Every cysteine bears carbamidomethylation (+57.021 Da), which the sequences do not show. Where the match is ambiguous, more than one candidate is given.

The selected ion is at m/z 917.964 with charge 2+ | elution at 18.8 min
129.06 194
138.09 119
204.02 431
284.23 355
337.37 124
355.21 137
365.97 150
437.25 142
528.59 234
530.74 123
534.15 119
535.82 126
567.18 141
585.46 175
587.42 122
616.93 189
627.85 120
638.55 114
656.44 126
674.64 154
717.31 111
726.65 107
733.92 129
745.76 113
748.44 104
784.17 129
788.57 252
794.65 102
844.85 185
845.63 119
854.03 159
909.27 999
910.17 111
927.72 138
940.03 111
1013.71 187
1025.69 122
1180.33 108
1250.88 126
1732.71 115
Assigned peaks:
129.06 → y1-H2O
284.23 → y2
337.37 → b3-H2O
355.21 → b3
585.46 → b5
616.93 → y11-H2O^2+
656.44 → y6
674.64 → y12-H2O^2+
748.44 → b6
788.57 → y14-H2O^2+
854.03 → y15^2+
909.27 → prec-H2O^2+
1250.88 → y11
Top hit: KLIDDYDSTKSGLDHK
Conf.: 0.99
PTMs: none | Formula: C79H127N21O29 | Bonds covered: 6 of 15 | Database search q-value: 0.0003 | Organism: Homo sapiens | Observed mass: 1833.913 Da | Residues whose order the peaks leave open: D7-K10, S11-D14, H15-K16

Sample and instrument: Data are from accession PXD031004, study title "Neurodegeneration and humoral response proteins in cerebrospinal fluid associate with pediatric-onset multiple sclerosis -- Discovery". Material from Homo sapiens was analysed. The sample: material: cerebrospinal fluid; time: first demyelinating attack. Protein cleavage by trypsin. The instrument used was Orbitrap Fusion. Low-resolution MS/MS; allow 0.5 m/z on fragment masses.